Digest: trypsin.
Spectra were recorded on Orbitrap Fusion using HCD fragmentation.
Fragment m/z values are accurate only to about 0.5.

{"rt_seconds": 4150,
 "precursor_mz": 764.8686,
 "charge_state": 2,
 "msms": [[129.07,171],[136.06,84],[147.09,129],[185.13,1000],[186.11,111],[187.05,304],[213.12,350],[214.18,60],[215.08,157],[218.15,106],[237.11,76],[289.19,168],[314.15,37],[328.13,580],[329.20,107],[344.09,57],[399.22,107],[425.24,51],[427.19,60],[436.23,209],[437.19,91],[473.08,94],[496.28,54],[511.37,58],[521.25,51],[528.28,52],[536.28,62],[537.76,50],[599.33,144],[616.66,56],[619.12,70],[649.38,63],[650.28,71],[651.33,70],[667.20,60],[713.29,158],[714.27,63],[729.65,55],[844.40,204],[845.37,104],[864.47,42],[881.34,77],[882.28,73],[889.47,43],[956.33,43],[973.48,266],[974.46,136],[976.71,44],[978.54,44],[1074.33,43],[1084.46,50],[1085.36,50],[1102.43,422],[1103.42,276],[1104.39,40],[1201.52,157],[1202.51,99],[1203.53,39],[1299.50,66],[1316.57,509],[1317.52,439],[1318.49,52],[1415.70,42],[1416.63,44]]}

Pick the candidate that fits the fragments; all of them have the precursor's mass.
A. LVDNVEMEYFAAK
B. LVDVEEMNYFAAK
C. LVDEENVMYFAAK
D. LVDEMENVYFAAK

Chosen: B (LVDVEEMNYFAAK). b and y ions that find a matching peak: 10 for A, 15 for B, 11 for C and 11 for D.

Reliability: 99%
Peak labels:
129.07: y1-H2O
136.06: imm(Y)
147.09: y1
185.13: a2
213.12: b2
218.15: y2
289.19: y3
328.13: b3
399.22: a4
427.19: b4
436.23: y4
528.28: a5
599.33: y5
713.29: y6
714.27: y6+i
844.40: y7
845.37: y7+i
956.33: y8-NH3
973.48: y8
974.46: y8+i
1084.46: y9-H2O
1085.36: y9-NH3
1102.43: y9
1103.42: y9+i
1201.52: y10
1202.51: y10+i
1299.50: y11-NH3
1316.57: y11
1317.52: y11+i
1415.70: y12
1416.63: y12+i